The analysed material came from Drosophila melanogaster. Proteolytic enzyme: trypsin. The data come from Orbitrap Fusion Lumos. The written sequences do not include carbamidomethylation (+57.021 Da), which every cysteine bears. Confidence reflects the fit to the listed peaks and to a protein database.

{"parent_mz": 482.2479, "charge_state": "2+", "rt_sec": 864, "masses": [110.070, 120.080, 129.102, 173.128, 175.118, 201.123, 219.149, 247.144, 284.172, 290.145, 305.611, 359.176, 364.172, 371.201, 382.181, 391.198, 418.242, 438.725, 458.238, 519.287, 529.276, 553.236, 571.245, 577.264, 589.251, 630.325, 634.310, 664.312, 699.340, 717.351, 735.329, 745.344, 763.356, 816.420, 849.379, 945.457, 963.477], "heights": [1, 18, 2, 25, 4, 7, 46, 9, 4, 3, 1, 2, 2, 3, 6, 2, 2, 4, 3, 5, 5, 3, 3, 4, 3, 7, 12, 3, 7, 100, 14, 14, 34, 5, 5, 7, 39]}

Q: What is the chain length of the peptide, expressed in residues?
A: 9 residues.

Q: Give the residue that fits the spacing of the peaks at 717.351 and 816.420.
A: Gap 99.069: valine (V), residue mass 99.068.

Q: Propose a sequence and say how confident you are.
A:
* FVSTASSHK, probability 0.99

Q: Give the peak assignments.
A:
110.070  Imm-H
120.080  Imm-F
129.102  y1-H2O
219.149  a2
247.144  b2
284.172  y2
359.176  y7 2+
371.201  y3
458.238  y4
529.276  y5
630.325  y6
699.340  y7-H2O
717.351  y7
816.420  y8

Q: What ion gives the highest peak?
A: Ion y7 is the peak at m/z 717.351: the last 7 residues (STASSHK), charge 1+.